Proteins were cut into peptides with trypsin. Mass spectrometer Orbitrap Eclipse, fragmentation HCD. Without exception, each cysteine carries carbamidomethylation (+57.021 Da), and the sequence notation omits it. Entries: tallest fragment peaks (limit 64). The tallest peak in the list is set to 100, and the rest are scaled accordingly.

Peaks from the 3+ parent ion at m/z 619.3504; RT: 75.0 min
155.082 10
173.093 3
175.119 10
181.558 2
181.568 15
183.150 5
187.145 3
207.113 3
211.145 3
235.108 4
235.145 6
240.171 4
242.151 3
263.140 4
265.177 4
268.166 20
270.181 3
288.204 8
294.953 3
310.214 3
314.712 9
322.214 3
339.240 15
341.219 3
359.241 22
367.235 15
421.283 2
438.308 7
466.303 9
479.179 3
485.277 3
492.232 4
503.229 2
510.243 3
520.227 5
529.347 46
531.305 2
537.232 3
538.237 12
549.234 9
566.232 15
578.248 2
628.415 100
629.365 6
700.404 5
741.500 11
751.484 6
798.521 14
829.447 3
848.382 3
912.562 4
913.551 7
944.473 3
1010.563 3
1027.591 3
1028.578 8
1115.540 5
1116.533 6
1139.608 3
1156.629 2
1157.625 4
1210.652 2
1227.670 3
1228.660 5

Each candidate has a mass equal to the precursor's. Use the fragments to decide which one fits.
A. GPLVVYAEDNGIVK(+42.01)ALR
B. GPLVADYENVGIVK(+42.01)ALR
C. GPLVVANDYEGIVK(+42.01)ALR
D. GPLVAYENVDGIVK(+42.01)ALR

Which one? A, GPLVVYAEDNGIVK(+42.01)ALR. For the b and y ions, the match counts are 22 for A, 13 for B, 14 for C and 14 for D.

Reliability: 0.99
Identified fragments: 155.082 b2, 175.119 y1, 183.150 int PL-CO, 207.113 int YA-CO, 211.145 int PL, 235.108 int YA, 235.145 int VY-CO, 240.171 a3, 242.151 int K(+42.01)A, 263.140 int VY, 265.177 y4 2+, 268.166 b3, 270.181 int VK(+42.01), 288.204 y2, 310.214 int PLV, 314.712 y5 2+, 339.240 a4, 341.219 int VK(+42.01)A, 359.241 y3, 367.235 b4, 438.308 a5, 466.303 b5, 479.179 int YAED, 529.347 y4, 628.415 y5, 629.365 b6, 700.404 b7, 741.500 y6, 798.521 y7, 829.447 b8, 912.562 y8, 944.473 b9, 1010.563 y9-NH3, 1027.591 y9, 1115.540 b11, 1139.608 y10-NH3, 1156.629 y10, 1210.652 y11-NH3, 1227.670 y11